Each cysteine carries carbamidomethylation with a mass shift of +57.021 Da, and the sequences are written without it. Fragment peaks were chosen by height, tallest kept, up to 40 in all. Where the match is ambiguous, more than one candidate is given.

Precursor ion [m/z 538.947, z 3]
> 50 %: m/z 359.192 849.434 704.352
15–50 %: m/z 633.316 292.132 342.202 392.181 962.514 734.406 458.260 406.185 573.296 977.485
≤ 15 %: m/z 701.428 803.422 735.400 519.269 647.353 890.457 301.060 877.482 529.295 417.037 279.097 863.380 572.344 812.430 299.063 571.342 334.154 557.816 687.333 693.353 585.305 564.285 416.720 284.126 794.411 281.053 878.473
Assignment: AAVIDPASSVANLCAR
Probability: 99%
Molecular formula: C67H115N21O23S; Matched intensity: 31%; Cleavages seen: 9 of 15; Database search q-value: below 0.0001; Source protein: Polyketide synthase type I (MXAN_4300, Q1D4E8); Taxon: Myxococcus xanthus; Stretches of unproven order: A1-V3, I4-D5, P6-A7, C14-R16
Identified fragments: internal DPA at 284.126, y3 at 406.185, y4 at 519.269, y11-H2O^2 at 564.285, y11^2 at 573.296, y5 at 633.316, y13^2 at 687.333, y6 at 704.352, b9-H2O at 794.411, y7 at 803.422, b9 at 812.430, y8 at 890.457, y9 at 977.485
Likely also present: LLDYIVPDK [z=2] - b3 at 342.202, y3 at 359.192, y4 at 458.260, y6 at 734.406, y7 at 849.434

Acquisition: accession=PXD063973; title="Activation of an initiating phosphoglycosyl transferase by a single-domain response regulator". Sample source (organism): Myxococcus xanthus DK 1622. Sample conditions: strain: DK1622 background; material: cells. Proteolysis: trypsin. Mass spectrometer: Orbitrap Exploris 480. Fragmentation method: HCD.